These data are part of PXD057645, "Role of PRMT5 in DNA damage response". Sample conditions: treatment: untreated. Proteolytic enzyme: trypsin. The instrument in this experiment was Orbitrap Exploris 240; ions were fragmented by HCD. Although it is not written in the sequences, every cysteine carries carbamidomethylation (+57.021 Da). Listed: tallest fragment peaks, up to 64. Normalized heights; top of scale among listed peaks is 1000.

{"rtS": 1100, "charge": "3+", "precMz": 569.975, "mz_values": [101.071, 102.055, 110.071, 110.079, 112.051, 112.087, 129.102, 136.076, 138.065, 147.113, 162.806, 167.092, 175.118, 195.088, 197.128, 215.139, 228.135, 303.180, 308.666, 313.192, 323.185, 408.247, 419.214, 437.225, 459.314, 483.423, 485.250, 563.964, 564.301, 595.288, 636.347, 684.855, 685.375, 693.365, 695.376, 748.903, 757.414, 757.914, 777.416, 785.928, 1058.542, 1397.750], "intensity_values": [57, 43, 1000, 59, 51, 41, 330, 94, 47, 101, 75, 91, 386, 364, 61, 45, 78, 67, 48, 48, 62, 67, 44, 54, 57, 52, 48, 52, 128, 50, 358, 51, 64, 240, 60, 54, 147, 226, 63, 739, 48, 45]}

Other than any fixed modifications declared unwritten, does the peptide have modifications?
Negative.

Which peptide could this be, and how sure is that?
HGKNPVMELNEKRR (99%)

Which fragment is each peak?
{"Imm-H": 110.071, "y13++": 785.928, "y1": 175.118, "b2": 195.088, "y10++": 636.347, "y11++": 693.365, "y12++ iso1": 757.914, "y12++": 757.414, "parent-NH3+++": 564.301, "a2": 167.092, "internal LN": 228.135, "y6++": 408.247, "y5-NH3": 685.375, "y13-NH3++": 777.416, "b3": 323.185, "internal PV": 197.128, "y3": 459.314, "b4": 437.225, "y12-NH3++": 748.903, "parent-H2O+++": 563.964, "y11-NH3++": 684.855, "b6-NH3++": 308.666, "y8-NH3": 1058.542, "b4-H2O": 419.214, "Imm-E": 102.055, "Imm-R-NH3": 112.087}

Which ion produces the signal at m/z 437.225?
m/z 437.225: b4, the first 4 residues (HGKN), charge 1+.

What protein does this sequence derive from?
Interleukin enhancer-binding factor 3 (ILF3, Q12906), residues 524 to 537.